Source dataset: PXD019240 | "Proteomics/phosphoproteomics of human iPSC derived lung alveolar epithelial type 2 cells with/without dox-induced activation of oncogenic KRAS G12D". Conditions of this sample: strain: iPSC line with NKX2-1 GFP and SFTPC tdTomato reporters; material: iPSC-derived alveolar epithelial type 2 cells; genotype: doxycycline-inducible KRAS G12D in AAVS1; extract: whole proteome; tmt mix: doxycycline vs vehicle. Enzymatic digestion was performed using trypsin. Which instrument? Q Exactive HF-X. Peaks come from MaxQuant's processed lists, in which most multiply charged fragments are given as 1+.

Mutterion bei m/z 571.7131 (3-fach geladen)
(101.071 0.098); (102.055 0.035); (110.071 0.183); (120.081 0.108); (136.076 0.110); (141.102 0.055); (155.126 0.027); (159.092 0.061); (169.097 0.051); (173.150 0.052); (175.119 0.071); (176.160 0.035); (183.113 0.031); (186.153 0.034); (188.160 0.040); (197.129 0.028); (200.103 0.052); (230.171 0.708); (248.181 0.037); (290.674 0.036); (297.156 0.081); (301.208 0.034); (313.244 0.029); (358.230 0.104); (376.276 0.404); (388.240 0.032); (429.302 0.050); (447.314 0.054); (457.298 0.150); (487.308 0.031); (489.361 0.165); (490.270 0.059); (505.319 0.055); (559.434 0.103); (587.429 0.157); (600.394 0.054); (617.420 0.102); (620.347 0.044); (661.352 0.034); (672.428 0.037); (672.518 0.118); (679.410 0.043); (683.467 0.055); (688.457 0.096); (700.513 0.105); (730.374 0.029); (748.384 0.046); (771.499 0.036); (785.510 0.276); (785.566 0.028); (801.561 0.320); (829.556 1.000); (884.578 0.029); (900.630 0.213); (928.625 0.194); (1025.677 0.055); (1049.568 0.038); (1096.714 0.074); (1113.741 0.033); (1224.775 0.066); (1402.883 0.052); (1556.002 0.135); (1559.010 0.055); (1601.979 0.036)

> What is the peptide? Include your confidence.
[TMT6plex]-K[TMT6plex]IEVPAQLK[TMT6plex]
Posterior probability: 0.99

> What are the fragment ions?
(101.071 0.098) [Q immonium]; (102.055 0.035) [E immonium]; (110.071 0.183) [?]; (120.081 0.108) [?]; (136.076 0.110) [?]; (141.102 0.055) [int(PA-CO)]; (155.126 0.027) [?]; (159.092 0.061) [?]; (169.097 0.051) [int(PA)]; (173.150 0.052) [?]; (175.119 0.071) [?]; (176.160 0.035) [?]; (183.113 0.031) [?]; (186.153 0.034) [?]; (188.160 0.040) [?]; (197.129 0.028) [int(VP)]; (200.103 0.052) [int(AQ)]; (230.171 0.708) [whole tag]; (248.181 0.037) [?]; (290.674 0.036) [?]; (297.156 0.081) [int(PAQ)]; (301.208 0.034) [?]; (313.244 0.029) [?]; (358.230 0.104) [?]; (376.276 0.404) [y_1]; (388.240 0.032) [?]; (429.302 0.050) [?]; (447.314 0.054) [?]; (457.298 0.150) [?]; (487.308 0.031) [?]; (489.361 0.165) [y_2]; (490.270 0.059) [?]; (505.319 0.055) [?]; (559.434 0.103) [a_1]; (587.429 0.157) [b_1]; (600.394 0.054) [y_3-NH3]; (617.420 0.102) [y_3]; (620.347 0.044) [?]; (661.352 0.034) [?]; (672.428 0.037) [?]; (672.518 0.118) [a_2]; (679.410 0.043) [?]; (683.467 0.055) [?]; (688.457 0.096) [y_4]; (700.513 0.105) [b_2]; (730.374 0.029) [?]; (748.384 0.046) [?]; (771.499 0.036) [?]; (785.510 0.276) [y_5]; (785.566 0.028) [?]; (801.561 0.320) [a_3]; (829.556 1.000) [b_3]; (884.578 0.029) [y_6]; (900.630 0.213) [a_4]; (928.625 0.194) [b_4]; (1025.677 0.055) [b_5]; (1049.568 0.038) [?]; (1096.714 0.074) [b_6]; (1113.741 0.033) [?]; (1224.775 0.066) [b_7]; (1402.883 0.052) [?]; (1556.002 0.135) [?]; (1559.010 0.055) [?]; (1601.979 0.036) [?]